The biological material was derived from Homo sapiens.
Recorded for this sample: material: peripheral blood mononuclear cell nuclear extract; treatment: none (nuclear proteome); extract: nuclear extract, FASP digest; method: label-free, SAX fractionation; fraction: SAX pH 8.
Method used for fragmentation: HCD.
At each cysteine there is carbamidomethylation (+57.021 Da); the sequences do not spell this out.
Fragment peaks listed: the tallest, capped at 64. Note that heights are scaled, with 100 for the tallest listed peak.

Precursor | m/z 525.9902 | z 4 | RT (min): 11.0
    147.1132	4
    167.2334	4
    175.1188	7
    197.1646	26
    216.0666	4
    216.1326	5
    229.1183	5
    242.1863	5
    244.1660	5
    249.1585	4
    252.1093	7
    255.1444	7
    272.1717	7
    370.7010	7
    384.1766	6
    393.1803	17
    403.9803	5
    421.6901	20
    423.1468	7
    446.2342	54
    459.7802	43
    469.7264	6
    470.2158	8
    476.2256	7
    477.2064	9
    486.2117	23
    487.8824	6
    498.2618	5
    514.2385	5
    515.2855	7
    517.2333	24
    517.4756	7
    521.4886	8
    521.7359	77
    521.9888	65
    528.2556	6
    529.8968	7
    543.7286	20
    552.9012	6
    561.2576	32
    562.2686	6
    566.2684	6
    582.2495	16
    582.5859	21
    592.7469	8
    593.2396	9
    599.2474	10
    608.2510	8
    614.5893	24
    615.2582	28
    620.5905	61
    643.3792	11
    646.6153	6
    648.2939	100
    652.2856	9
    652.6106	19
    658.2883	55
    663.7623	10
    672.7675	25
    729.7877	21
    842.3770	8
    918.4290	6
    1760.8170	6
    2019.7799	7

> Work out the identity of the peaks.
[(175.1188, "y1 +R"), (272.1717, "y2 +P"), (446.2342, "y4 +SS"), (561.2576, "y5 +N[Deamidated]"), (648.2939, "y6 +S"), (393.1803, "y7 2+ +H"), (842.3770, "y8 +G"), (421.6901, "y8 2+"), (486.2117, "y9 2+ +E"), (543.7286, "y10 2+ +D"), (608.2510, "y11 2+ +E"), (672.7675, "y12 2+ +E"), (729.7877, "y13 2+ +N"), (582.2495, "y16 3+ +ASK"), (620.5905, "y17 3+ +D"), (658.2883, "y18 3+ +I"), (242.1863, "b2 +KI"), (515.2855, "b5 +DAS"), (643.3792, "b6 +K"), (514.2385, "b14 3+"), (255.1444, "y2-NH3"), (384.1766, "y7-H2O 2+"), (477.2064, "y9-H2O 2+"), (599.2474, "y11-H2O 2+"), (663.7623, "y12-H2O 2+"), (498.2618, "b5-NH3"), (370.7010, "b7-NH3 2+"), (521.4886, "precursor-H2O 4+"), (521.7359, "precursor-NH3 4+"), (216.1326, "SK internal"), (229.1183, "ID internal"), (521.9888, "precursor-NH3 4+ isotope"), (582.5859, "y16 3+ isotope")]

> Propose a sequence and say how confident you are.
KIDASKNEEDEGHSN[Deamidated]SSPR - 0.99

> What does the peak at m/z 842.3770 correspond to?
m/z 842.3770 is labelled y8, which refers to the last 8 residues (GHSNSSPR), charge 1+.

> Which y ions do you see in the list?
y1, y2, y4, y5, y6, y7, y8, y9, y10, y11, y12, y13, y16, y17 and y18.

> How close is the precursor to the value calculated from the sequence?
Compared with the calculated m/z (525.9912), the error amounts to -1.8 ppm.